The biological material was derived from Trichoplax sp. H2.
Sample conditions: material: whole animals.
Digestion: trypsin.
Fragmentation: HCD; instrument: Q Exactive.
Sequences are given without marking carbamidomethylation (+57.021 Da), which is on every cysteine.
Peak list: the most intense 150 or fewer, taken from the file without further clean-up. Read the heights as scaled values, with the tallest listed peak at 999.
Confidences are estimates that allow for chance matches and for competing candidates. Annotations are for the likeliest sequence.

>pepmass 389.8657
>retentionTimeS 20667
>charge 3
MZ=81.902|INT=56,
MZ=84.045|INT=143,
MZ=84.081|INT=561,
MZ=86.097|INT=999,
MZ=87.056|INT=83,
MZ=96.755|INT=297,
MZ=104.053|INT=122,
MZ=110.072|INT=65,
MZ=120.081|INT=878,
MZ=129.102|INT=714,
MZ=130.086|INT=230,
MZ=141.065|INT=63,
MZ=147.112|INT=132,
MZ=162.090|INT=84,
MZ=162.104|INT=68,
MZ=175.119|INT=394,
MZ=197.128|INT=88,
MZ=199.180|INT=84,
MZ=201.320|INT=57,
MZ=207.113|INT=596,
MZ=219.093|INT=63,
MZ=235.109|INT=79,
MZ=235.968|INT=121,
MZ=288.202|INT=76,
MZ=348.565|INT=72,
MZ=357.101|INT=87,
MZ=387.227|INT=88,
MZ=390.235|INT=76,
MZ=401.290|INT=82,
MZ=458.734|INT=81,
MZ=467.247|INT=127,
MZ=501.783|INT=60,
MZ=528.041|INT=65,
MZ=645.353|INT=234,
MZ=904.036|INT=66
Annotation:
84.045	immonium E-H2O
84.081	immonium K-NH3
86.097	immonium L/I
120.081	immonium F
175.119	y1
207.113	a2
235.109	b2
288.202	y2
387.227	y6++
401.290	y3
458.734	y7-NH3++
467.247	y7++
645.353	y5
Possible sequences: {"SFCKDEIIR": "confident"}
Mods: only the fixed ones
Calculated monoisotopic mass: 1166.5754 Da
Matched intensity: 61%
Backbone bonds with an ion: 6 of 8
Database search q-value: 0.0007
Observed mass: 1166.575 Da
Residues whose order the peaks leave open: S1-F2, D5-E6